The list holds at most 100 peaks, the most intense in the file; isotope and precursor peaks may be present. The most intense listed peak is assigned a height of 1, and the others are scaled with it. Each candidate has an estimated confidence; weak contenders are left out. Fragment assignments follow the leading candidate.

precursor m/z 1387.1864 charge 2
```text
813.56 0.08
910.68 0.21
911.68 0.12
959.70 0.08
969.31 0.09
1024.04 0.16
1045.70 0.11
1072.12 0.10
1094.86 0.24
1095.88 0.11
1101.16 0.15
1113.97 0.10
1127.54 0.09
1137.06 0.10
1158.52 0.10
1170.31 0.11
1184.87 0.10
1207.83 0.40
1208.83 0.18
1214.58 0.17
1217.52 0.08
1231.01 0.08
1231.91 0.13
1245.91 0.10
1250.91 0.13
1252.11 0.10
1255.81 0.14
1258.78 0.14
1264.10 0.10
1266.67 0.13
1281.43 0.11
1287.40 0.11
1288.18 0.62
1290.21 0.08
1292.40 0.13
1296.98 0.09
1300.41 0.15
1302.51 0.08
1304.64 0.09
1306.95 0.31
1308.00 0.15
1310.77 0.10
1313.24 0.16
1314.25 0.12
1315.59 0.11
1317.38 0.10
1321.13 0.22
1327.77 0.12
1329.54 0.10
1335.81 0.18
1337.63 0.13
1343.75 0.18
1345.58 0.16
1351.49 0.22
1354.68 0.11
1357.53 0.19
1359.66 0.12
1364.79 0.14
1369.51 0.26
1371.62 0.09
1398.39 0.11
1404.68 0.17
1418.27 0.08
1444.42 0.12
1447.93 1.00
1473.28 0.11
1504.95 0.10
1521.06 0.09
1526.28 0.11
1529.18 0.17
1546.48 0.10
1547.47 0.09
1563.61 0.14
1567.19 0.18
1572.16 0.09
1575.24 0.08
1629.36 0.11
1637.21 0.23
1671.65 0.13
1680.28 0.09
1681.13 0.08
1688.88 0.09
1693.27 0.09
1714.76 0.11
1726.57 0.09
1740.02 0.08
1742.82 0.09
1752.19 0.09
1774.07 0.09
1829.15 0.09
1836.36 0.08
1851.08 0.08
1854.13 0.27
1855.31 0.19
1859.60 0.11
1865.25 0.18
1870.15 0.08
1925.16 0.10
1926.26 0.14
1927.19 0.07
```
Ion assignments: 910.68 y8; 911.68 y8 isotope; 1094.86 y10; 1095.88 y10 isotope; 1170.31 y22 2+; 1207.83 y11; 1208.83 y11 isotope; 1306.95 y12; 1308.00 y12 isotope; 1854.13 y17; 1855.31 y17 isotope; 1925.16 y18; 1926.26 y18 isotope
Match: ETGFDISVASEIM(ox)AVLALTTSLADM(ox)R
ID confidence: good
Runners-up: none
PTMs: oxidation on M13 and oxidation on M25 | Elemental formula: C118H197N29O43S2 | Calculated monoisotopic mass: 2772.3561 Da | Precursor error: +0.8 ppm | Intensity explained: 18% | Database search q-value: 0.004

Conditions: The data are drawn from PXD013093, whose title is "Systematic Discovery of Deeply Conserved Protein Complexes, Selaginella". In terms of species, the sample is from Selaginella moellendorffii. Sample details: run type: fraction series; material: green tissue; extract: native protein extract, size exclusion chromatography; fraction: SEC fraction 20. The protein sample was treated with trypsin for digestion. Tandem mass spectra were obtained on Orbitrap Fusion Lumos. Fragment m/z values are accurate only to about 0.5.